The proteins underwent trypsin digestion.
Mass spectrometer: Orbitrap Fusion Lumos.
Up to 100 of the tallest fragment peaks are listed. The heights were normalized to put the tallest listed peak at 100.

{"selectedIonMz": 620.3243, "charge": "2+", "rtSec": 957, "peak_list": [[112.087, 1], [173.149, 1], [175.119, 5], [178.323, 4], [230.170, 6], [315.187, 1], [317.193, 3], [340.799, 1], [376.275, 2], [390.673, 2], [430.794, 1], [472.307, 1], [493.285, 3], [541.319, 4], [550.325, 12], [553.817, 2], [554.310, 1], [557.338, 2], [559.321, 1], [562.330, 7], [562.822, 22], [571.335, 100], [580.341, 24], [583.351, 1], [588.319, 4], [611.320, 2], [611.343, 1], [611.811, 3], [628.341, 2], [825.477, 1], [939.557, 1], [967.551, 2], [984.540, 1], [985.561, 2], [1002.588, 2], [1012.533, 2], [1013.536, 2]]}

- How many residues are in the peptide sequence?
  Residue count: 8.

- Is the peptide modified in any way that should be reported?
  Yes. Modification list: a TMT 6/10/11-plex tag on the N-terminus and phosphorylation on S3.

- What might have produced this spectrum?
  {"[TMT6plex]-QRS[Phospho]LEAAR": "99%"}

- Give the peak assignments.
  112.087 (imm. R-NH3), 175.119 (y1+), 230.170 (whole tag), 317.193 (y3+), 541.319 (y5-H2O+), 559.321 (y5+), 571.335 (parent-H3PO4++), 583.351 (b3-H3PO4+), 611.320 (parent-H2O++), 611.811 (parent-NH3++), 628.341 (y6-H3PO4+), 825.477 (b5-H3PO4+), 967.551 (b7-H3PO4+)

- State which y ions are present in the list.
  y1, y3 and y5.

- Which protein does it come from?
  Intersectin-1 (Itsn1, Q9Z0R4), residues 621 to 628.

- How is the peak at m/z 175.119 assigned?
  m/z 175.119, ion y1+, the last residue (R), charge 1+.

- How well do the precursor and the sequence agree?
  A theoretical m/z of 620.3240 puts the error at +0.4 ppm.